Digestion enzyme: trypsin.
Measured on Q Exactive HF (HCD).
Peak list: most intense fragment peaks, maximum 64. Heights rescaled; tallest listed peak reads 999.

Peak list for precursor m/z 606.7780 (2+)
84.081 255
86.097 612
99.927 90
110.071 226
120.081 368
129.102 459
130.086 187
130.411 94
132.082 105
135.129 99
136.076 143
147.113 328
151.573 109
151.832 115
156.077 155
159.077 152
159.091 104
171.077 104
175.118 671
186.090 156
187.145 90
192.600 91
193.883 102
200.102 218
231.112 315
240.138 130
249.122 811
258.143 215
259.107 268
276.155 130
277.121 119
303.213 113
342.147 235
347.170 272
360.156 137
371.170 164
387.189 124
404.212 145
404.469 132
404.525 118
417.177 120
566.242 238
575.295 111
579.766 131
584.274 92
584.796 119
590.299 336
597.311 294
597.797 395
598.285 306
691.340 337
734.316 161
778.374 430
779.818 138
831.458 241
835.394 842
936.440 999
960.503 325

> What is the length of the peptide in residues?
The peptide is 10 residues long.

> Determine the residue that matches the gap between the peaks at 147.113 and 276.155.
For a gap of 129.042, the match is glutamate (E), with residue mass 129.043.

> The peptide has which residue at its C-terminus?
K, lysine.

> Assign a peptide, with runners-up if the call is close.
EFTGSTWQEK
Confidence: near certain

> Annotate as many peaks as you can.
y1 at 147.113 | y2 at 276.155 | y3 at 404.212 | y4 at 590.299 | y5 at 691.340 | y6 at 778.374 | y7 at 835.394 | y8 at 936.440 | b2 at 277.121 | y1-H2O at 129.102 | y1-NH3 at 130.086 | y2-H2O at 258.143 | y3-NH3 at 387.189 | b2-H2O at 259.107 | b3-H2O at 360.156 | b4-H2O at 417.177 | a2 at 249.122 | TG internal at 159.077 | imm. K-NH3 at 84.081 | imm. F at 120.081 | imm. W at 159.091

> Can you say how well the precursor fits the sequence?
Computed m/z 606.7802, giving -3.6 ppm error.